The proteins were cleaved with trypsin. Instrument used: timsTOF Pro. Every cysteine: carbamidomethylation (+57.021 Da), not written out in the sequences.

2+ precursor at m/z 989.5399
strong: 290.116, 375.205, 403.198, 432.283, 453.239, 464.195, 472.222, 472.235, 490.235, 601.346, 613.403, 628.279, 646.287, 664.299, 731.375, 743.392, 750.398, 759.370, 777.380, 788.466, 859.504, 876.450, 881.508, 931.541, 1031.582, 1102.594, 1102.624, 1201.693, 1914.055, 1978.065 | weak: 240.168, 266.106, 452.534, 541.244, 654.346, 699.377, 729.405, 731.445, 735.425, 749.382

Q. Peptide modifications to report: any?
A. Yes, specifically oxidation on M2.

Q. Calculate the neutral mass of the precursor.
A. Take the m/z, subtract 1.00728, multiply what remains by 2, and you get 1977.065 Da.

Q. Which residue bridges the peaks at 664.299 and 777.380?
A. The difference is 113.081, which corresponds to leucine or isoleucine (L/I), residue mass 113.084.

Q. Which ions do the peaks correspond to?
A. parent at 1978.065, y11 at 1102.624, b4 at 403.198, y7 at 788.466, y8 at 859.504, y10 at 1031.582, y4 at 432.283, b8 at 777.380, b7 at 664.299, y12 at 1201.693, a4 at 375.205, b9 at 876.450, b7-H2O at 646.287, b3 at 290.116, b8-H2O at 759.370, b5-H2O at 472.222, b5 at 490.235, y12^2 at 601.346, a8 at 749.382, y6 at 731.445

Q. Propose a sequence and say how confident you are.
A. AM[Oxidation]AISSSLVATAAGIWTLAK - 99%

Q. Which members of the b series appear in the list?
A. b3, b4, b5, b7, b8 and b9.

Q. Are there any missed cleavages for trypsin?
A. Zero missed sites.